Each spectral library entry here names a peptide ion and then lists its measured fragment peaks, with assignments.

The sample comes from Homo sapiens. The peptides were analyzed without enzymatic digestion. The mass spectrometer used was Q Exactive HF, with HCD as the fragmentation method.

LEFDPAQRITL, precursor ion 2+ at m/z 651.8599
102.056 6 E immonium
110.073 5
120.082 24 F immonium
129.104 18
132.103 5 y1
136.077 3
169.099 4 int PA
197.130 4
213.079 3
213.090 3 int DP
215.141 75 a2
233.152 10 y2
235.109 5 int FD-CO
243.136 77 b2
249.126 3
259.110 4
263.105 6 int FD
317.164 3
334.201 4
345.158 3
359.031 5
360.032 5
374.138 5 int EFD-H2O
390.205 3 b3
392.149 3 int EFD
399.749 31 y7(2+)
453.261 5 int PAQR
502.339 5 y4
505.234 5 b4
566.345 3 int PAQRI
598.372 20
630.397 6 y5
667.394 4 int PAQRIT
701.437 7 y6
798.489 100 y7
826.485 4
913.517 13 y8
957.488 4 b8
1060.588 20 y9
1189.633 3 y10
Probability correct: 90%

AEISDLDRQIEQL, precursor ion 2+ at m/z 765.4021
110.073 10
120.082 10
129.067 9
129.104 35
132.103 13 y1
155.083 10
173.094 38 a2
197.130 13
201.089 100 b2
201.125 14 int IS
212.105 7
212.655 15
215.141 7
240.100 35 int EQ-H2O
242.152 54 y2-H2O
243.136 49 y2-NH3
258.111 16 int EQ
260.163 22 y2
314.174 14 b3
316.154 7 int ISD
354.169 10
371.196 11 y3-H2O
372.178 7 y3-NH3
557.302 7
786.454 8 y6
828.424 8
900.449 9 b8
901.479 15 y7
957.471 11
1014.568 13 y8
1028.510 21 b9
1070.557 9
1085.528 9
1113.600 19 a10
1129.592 11 y9
1141.595 25 b10
1199.606 11 y10-NH3
1216.626 33 y10
1242.641 8 a11
1270.639 37 b11
Probability correct: 99%

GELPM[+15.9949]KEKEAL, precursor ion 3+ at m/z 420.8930
96.046 7
102.056 30 E immonium
110.073 6
124.041 17
129.104 38
132.103 34 y1
141.067 72
153.104 8
159.078 91 a2
173.094 7
181.099 12
183.151 8 int LP-CO
187.073 69 b2
197.130 11
203.141 13 y2
211.146 6 int LP
213.294 7
215.141 6
245.098 14 int PM[+15.9949]
274.167 16
279.680 6
327.930 6
358.922 10
380.192 7
383.712 11
406.707 6
415.509 9
415.711 33
424.716 8
432.733 10 y7(2+)
440.253 8
449.259 46 y8-CH4SO(2+)
460.280 6 y4
472.253 16 y8-H2O(2+)
481.259 100 y8(2+)
505.801 11 y9-CH4SO(2+)
537.802 16 y9(2+)
717.420 14 y6
800.458 7 y7-CH4SO
864.453 6 y7
Probability correct: 99%